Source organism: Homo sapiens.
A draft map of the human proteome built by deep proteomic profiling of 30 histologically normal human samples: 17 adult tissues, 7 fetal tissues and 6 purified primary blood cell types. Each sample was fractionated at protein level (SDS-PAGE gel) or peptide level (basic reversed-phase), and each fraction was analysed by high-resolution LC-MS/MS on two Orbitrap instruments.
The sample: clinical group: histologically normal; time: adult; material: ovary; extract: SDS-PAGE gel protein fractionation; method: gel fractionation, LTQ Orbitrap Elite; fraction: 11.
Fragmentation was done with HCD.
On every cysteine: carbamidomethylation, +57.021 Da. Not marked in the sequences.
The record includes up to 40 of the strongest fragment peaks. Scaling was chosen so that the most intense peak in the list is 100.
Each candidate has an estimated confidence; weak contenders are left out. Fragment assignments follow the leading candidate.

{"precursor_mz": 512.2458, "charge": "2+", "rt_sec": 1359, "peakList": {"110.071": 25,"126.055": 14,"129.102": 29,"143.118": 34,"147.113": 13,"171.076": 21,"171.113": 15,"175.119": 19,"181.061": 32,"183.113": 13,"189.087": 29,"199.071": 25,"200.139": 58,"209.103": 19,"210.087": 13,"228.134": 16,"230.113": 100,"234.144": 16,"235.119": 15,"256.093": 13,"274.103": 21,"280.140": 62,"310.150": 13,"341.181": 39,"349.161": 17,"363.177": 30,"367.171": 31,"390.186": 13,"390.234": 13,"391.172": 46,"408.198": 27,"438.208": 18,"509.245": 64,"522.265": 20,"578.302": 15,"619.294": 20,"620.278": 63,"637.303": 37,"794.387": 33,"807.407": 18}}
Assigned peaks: 230.113 = y2 +PN, 367.171 = y3 +H, 438.208 = y4 +A, 509.245 = y5 +A, 637.303 = y6 +Q, 807.407 = y8 +GL, 274.103 = b3 +ESG, 349.161 = y3-18, 620.278 = y6-17, 199.071 = b2-18, 256.093 = b3-18, 189.087 = a2, 143.118 = internal GL-28, 171.113 = internal GL, 209.103 = internal AH, 235.119 = internal HP, 280.140 = internal AAH, 408.198 = internal QAAH, 110.071 = H immonium
Top hit: ESGLQAAHPN 99%
Elemental formula: C42H66N14O16
Calculated mass: 1022.4781 Da
Matched intensity: 57%
Measured neutral mass: 1022.477 Da
Residues whose order the peaks leave open: E1-S2, P9-N10